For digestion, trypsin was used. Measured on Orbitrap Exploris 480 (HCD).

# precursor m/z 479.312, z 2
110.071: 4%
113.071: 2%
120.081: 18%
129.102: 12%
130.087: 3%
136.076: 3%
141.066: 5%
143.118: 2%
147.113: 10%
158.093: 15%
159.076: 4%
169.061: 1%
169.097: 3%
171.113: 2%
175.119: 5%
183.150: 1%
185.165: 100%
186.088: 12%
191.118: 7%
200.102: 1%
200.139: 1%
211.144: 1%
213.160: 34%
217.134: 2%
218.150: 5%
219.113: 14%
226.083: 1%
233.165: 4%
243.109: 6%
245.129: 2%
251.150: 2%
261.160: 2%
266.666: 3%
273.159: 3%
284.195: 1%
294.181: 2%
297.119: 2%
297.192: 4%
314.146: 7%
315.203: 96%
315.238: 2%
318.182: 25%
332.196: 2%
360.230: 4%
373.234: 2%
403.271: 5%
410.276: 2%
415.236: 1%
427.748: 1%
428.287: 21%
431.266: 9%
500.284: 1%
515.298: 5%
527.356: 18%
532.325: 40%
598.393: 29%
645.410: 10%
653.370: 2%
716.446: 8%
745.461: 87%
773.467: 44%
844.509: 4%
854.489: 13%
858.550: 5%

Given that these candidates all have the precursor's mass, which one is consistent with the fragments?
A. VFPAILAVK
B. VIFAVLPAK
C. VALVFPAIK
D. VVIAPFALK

Option B: VIFAVLPAK. The counts of b and y ions that match are 3 for A, 12 for B, 5 for C and 2 for D.

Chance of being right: 99%
Labelled peaks: 120.081 [imm(F)], 129.102 [y1-H2O], 130.087 [y1-NH3], 143.118 [int AV-CO], 147.113 [y1], 169.097 [int PA], 171.113 [int AV], 183.150 [int LP-CO], 185.165 [a2], 191.118 [int FA-CO], 200.139 [y2-H2O], 211.144 [int LP], 213.160 [b2], 218.150 [y2], 219.113 [int FA], 233.165 [int IF-CO], 261.160 [int IF], 284.195 [int AVL], 297.192 [y3-H2O], 315.203 [y3], 318.182 [int FAV], 332.196 [int IFA], 360.230 [b3], 373.234 [y7 2+], 403.271 [a4], 410.276 [y4-H2O], 428.287 [y4], 431.266 [b4], 527.356 [y5], 598.393 [y6], 745.461 [y7], 858.550 [y8]
Further peaks fit a co-eluting peptide: NAGAIPFLR, charge 2, m/z 479.78; its peaks: 175.119 [y1], 186.088 [b2], 243.109 [b3], 314.146 [b4], 532.325 [y4], 645.410 [y5], 716.446 [y6], 773.467 [y7], 844.509 [y8]